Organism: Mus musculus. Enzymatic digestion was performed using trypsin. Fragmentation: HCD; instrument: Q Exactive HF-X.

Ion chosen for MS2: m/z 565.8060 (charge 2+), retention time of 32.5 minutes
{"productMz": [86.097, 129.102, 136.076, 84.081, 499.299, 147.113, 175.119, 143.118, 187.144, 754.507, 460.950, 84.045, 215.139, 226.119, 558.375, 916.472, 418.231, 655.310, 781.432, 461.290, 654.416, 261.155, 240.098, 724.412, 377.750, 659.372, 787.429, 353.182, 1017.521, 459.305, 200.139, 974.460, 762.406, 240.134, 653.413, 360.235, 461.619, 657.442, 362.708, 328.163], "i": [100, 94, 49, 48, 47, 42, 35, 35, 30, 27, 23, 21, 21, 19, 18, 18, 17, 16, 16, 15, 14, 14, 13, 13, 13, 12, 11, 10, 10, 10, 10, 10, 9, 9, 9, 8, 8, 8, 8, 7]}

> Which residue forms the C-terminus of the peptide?
Lysine (K).

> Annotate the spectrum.
147.113 = y1 +K, 418.231 = y4 +AAE, 659.372 = y6 +LQ, 787.429 = y7 +Q, 916.472 = y8 +E, 1017.521 = y9 +T, 215.139 = b2 +LT, 129.102 = y1-18, 187.144 = a2, 84.045 = immonium E-18, 84.081 = immonium K-17, 86.097 = immonium L/I

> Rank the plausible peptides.
LTEQLQAAEK 99%

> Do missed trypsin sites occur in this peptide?
Zero.

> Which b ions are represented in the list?
b2.

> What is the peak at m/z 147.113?
Peak at m/z 147.113, assigned y1: the last residue (K), charge 1+.

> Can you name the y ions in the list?
y1, y4, y6, y7, y8 and y9.